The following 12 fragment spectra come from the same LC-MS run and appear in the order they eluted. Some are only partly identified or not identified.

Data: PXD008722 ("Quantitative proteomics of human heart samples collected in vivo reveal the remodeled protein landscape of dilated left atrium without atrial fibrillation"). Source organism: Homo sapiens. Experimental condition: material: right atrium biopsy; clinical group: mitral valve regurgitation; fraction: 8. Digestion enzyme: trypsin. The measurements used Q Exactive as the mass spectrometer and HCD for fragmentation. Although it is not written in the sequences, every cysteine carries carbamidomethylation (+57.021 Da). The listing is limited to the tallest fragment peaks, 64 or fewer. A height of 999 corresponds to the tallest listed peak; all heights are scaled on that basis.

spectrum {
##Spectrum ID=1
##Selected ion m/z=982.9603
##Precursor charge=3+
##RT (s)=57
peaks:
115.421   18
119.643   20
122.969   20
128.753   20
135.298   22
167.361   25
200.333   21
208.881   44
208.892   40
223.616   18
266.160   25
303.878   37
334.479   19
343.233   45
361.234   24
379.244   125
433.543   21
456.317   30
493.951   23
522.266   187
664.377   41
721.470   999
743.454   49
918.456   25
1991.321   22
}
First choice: unidentified
Precursor neutral mass: 2945.859 Da

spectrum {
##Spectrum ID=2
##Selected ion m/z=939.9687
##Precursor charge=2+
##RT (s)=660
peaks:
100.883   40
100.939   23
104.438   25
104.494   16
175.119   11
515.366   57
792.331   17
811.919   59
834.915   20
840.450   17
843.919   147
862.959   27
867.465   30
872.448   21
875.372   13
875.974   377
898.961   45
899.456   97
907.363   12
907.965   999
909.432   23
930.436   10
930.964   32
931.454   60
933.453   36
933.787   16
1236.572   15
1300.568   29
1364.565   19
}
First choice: LRASNAM[+15.9949]M[+15.9949]NNNDLVRK, 0.60
Precursor neutral mass: 1877.923 Da
Annotated peaks:
- 515.366: y4
- 1364.565: b12
- 1300.568: b12-CH4SO
- 907.965: parent-CH4SO++
- 930.964: parent-H2O++
- 931.454: parent-NH3++

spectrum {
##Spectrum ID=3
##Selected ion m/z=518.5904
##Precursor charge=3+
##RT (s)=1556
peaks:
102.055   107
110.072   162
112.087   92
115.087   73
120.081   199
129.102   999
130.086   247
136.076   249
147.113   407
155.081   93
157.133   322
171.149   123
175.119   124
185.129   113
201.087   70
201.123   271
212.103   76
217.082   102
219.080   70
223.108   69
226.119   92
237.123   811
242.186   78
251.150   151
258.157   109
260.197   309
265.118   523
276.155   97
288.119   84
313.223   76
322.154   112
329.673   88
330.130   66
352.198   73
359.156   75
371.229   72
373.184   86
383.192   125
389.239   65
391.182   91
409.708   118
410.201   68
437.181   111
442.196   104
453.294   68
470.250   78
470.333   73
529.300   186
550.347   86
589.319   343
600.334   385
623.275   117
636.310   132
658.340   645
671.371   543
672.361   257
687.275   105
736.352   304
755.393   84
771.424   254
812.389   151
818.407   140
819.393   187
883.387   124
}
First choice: KAITDAAM[+15.9949]M[+15.9949]AEELK, 0.99
Monoisotopic mass: 1552.7477 Da; Explained intensity: 45%; Cleavages seen: 9 of 13; Precursor neutral mass: 1552.749 Da
Annotated peaks:
- 147.113: y1
- 260.197: y2
- 389.239: y3
- 589.319: y5
- 736.352: y6
- 883.387: y7
- 442.196: y7++
- 313.223: b3
- 529.300: b5
- 600.334: b6
- 671.371: b7
- 818.407: b8
- 409.708: b8++
- 129.102: y1-H2O
- 130.086: y1-NH3
- 242.186: y2-H2O
- 371.229: y3-H2O
- 672.361: y6-CH4SO
- 819.393: y7-CH4SO
- 410.201: y7-CH4SO++
- 288.119: internal TDA
- 330.130: internal AEE
- 359.156: internal TDAA
- 102.055: immonium E

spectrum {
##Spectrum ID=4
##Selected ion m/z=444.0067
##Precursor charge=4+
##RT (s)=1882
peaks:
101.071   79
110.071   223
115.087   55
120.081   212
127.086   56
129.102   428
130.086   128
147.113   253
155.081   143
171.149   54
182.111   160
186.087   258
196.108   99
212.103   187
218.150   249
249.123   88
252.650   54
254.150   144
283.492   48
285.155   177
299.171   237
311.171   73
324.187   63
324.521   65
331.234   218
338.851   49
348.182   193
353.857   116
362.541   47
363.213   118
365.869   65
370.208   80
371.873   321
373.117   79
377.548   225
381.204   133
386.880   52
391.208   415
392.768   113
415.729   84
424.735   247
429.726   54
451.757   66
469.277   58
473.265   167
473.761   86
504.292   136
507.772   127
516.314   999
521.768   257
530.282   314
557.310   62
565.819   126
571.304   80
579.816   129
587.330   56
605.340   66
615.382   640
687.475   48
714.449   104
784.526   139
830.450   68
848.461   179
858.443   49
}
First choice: unknown
Precursor neutral mass: 1771.998 Da

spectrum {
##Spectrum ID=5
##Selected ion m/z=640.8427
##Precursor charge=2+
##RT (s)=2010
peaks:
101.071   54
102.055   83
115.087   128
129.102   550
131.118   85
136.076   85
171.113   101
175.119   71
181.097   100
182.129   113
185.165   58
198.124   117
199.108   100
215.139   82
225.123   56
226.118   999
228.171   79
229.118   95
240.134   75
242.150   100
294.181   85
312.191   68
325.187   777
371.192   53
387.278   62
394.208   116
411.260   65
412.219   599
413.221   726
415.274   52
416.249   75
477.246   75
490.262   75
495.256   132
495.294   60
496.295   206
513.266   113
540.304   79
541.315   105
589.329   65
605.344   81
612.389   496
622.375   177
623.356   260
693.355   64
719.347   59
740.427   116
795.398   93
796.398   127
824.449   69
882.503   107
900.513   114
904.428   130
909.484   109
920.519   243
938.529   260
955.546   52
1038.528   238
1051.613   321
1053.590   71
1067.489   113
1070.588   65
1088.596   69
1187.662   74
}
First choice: unknown
Precursor neutral mass: 1279.671 Da

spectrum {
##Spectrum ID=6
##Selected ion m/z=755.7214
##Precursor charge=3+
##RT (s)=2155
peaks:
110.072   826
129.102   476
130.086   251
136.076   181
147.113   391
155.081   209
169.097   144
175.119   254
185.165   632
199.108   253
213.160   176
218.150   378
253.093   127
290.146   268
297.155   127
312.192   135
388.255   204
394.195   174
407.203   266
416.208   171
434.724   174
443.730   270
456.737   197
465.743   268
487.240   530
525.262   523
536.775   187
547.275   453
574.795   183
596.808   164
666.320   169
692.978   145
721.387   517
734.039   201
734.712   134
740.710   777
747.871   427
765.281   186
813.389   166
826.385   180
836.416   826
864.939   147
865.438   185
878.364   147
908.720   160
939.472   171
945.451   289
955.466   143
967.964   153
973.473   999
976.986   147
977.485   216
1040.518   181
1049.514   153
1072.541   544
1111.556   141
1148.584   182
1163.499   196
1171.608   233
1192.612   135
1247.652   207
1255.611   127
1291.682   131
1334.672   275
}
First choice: none found
Precursor neutral mass: 2264.142 Da

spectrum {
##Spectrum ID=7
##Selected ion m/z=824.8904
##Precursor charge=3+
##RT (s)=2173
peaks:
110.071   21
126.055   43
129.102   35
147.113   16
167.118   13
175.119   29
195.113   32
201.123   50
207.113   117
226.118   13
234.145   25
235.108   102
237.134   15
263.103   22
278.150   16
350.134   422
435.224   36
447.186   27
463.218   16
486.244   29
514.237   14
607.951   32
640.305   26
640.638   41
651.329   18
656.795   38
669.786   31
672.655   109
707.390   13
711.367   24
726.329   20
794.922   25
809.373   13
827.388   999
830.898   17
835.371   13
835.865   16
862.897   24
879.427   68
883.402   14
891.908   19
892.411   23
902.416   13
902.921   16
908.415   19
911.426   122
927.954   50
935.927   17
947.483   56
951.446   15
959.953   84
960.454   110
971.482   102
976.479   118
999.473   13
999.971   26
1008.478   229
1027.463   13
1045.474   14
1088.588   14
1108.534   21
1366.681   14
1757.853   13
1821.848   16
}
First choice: unassigned
Precursor neutral mass: 2471.649 Da

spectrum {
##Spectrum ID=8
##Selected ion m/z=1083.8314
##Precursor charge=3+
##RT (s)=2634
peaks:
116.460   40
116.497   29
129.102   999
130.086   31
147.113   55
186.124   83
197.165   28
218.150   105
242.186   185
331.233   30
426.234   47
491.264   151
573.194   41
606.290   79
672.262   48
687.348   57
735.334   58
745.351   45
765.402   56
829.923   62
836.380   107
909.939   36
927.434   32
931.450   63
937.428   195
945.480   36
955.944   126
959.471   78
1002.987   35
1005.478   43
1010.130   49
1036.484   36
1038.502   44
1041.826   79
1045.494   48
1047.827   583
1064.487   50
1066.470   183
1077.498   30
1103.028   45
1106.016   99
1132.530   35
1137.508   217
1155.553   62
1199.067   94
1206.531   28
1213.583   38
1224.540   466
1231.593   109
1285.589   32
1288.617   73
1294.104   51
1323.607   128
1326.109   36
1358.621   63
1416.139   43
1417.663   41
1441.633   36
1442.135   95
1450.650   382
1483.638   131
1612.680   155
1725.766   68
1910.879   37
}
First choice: unidentified
Precursor neutral mass: 3248.472 Da

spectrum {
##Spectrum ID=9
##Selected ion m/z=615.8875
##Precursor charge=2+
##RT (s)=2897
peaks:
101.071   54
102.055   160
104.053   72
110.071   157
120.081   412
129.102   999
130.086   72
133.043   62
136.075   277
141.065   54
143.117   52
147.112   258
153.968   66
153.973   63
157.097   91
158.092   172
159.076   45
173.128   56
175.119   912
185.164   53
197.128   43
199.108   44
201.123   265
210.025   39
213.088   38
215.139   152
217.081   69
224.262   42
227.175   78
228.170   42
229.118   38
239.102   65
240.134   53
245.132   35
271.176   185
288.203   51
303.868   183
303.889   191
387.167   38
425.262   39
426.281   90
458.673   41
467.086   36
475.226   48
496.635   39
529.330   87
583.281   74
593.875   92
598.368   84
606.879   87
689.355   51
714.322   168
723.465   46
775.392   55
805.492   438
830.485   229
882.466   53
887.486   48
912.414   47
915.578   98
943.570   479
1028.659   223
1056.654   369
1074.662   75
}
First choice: GVLRGVTFLLR, 0.70
Precursor neutral mass: 1229.760 Da
Annotated peaks:
- 175.119: y1
- 288.203: y2
- 805.492: y7
- 157.097: b2
- 426.281: b4
- 830.485: b8
- 943.570: b9
- 1056.654: b10
- 158.092: y1-NH3
- 271.176: y2-NH3
- 529.330: y9-NH3++
- 129.102: a2
- 915.578: a9
- 1028.659: a10
- 606.879: parent-H2O++
- 173.128: internal VT-CO
- 201.123: internal VT
- 227.175: internal LL
- 120.081: immonium F

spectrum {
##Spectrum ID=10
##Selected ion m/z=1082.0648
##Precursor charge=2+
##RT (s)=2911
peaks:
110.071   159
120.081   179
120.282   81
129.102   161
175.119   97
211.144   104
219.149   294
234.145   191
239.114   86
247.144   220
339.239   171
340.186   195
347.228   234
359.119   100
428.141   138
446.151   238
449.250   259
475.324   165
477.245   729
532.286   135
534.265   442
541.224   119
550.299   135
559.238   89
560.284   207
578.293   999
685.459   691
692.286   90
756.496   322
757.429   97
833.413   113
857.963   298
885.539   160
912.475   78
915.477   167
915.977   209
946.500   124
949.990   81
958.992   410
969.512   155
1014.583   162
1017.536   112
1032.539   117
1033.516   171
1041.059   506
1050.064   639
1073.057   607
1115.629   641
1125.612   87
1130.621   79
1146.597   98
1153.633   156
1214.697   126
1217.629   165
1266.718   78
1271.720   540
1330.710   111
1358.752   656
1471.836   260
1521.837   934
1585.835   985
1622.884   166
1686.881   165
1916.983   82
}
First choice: not identified
Precursor neutral mass: 2162.115 Da

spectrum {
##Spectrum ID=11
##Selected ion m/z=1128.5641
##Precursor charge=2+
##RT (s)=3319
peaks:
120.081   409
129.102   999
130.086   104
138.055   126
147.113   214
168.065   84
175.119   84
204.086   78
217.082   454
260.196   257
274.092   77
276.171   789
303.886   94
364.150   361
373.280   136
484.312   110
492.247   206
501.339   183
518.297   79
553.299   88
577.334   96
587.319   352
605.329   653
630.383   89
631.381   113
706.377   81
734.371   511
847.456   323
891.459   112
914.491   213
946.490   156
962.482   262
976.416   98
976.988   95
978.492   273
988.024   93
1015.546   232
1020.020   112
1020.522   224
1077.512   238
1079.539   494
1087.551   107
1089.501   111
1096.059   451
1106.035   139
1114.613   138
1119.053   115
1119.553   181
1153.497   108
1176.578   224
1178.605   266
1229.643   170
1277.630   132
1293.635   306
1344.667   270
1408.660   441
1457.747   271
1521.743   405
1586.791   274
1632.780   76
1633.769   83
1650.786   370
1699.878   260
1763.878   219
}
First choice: unassigned
Precursor neutral mass: 2255.114 Da

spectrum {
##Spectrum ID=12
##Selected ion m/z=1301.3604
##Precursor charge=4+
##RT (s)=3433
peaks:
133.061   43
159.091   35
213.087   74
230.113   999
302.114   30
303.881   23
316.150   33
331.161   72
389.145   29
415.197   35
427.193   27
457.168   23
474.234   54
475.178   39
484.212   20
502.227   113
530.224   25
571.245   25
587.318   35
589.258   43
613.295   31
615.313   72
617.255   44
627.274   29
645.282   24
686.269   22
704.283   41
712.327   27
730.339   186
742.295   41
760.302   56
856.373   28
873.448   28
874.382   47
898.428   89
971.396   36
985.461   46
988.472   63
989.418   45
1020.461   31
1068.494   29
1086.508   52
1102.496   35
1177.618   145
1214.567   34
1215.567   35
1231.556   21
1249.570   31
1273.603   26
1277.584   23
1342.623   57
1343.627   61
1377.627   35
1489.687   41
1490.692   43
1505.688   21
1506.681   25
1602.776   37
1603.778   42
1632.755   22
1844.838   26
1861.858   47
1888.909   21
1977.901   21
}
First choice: not identified
Precursor neutral mass: 5201.412 Da